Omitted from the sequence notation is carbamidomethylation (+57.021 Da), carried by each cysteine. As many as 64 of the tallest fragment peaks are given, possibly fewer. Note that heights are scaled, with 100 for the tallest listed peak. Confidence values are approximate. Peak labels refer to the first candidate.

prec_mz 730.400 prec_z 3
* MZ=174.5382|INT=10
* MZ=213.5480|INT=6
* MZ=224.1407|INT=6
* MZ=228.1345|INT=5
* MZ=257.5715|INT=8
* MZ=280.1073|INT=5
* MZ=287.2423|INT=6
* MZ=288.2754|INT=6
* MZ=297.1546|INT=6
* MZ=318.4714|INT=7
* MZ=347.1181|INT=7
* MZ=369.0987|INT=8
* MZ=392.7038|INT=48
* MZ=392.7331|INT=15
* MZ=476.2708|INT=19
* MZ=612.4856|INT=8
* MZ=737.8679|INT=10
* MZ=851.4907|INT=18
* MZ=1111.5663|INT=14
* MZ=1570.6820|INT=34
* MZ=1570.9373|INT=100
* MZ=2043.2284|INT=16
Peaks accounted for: 476.2708: y4; 851.4907: y7; 1111.5663: y9; 228.1345: b2; 297.1546: b3-18
Peptide matches:
- LNSIVPGANLVEMYLVEISK, 60%

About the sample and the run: In terms of species, the sample is from Schistosoma mansoni. The proteins underwent trypsin digestion. Mass spectrometer: Q Exactive HF.